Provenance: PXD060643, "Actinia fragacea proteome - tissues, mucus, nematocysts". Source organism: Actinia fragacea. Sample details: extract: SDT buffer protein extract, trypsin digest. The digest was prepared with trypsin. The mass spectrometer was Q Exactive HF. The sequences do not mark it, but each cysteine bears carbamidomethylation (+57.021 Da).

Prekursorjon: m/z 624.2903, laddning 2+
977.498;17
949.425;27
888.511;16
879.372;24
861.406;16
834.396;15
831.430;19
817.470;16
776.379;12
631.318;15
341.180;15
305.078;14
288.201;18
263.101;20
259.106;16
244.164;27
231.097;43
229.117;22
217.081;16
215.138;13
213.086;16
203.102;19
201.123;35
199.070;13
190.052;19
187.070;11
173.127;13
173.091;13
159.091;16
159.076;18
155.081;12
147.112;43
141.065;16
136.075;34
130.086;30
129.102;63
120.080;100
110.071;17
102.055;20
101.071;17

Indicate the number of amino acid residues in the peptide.
11 residues long.

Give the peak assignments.
147.112 -> y1 | 244.164 -> y2 | 631.318 -> y5 | 861.406 -> y7 | 259.106 -> b2 | 129.102 -> y1-H2O | 130.086 -> y1-NH3 | 341.180 -> y3-NH3 | 101.071 -> imm(Q) | 102.055 -> imm(E) | 120.080 -> imm(F)

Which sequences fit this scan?
[Gln->pyro-Glu]-QFGATECLNPK (prob. 99%)

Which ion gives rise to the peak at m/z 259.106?
m/z 259.106: b2, the first 2 residues (QF), charge 1+.